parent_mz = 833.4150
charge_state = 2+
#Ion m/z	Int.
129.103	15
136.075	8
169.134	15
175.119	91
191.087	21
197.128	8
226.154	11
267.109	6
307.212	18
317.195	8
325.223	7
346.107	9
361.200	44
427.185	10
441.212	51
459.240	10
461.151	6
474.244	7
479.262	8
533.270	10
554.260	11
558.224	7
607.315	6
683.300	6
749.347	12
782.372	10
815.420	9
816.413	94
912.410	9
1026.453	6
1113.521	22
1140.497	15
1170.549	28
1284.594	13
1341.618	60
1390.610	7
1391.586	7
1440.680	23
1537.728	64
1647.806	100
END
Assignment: KPVGNGPYAVESYER
Match confidence: 0.99
Formula: C74H112N20O24; Theoretical neutral mass: 1664.8158 Da; Error: -0.2 ppm; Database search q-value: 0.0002; Source protein: Oligopeptide-binding protein OppA (oppA2, A0ABY3YZP0); Position in protein: 205-219; Precursor neutral mass: 1664.815 Da; Residues the ladder does not order: P7-A9, S12-E14
Peak annotations: 175.119 is y1, 554.260 is y4, 683.300 is y5, 782.372 is y6, 1113.521 is y9, 1170.549 is y10, 1284.594 is y11, 1341.618 is y12, 1440.680 is y13, 1537.728 is y14, 226.154 is b2, 325.223 is b3, 307.212 is b3-H2O, 479.262 is b5-NH3, 169.134 is int. PV-CO, 197.128 is int. PV, 136.075 is imm. Y

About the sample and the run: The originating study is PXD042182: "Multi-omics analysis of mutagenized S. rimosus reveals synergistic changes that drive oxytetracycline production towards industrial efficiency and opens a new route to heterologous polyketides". Origin (species): Streptomyces rimosus subsp. rimosus. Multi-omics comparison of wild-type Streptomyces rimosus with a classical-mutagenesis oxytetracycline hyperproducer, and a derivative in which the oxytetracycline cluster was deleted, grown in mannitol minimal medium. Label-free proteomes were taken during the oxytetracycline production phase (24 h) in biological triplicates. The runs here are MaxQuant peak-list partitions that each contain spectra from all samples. Recorded for this sample: material: cells. Digestion was done with trypsin. The instrument used was Q Exactive HF. Where isotope peaks gave a fragment's charge, it was converted to its singly charged m/z.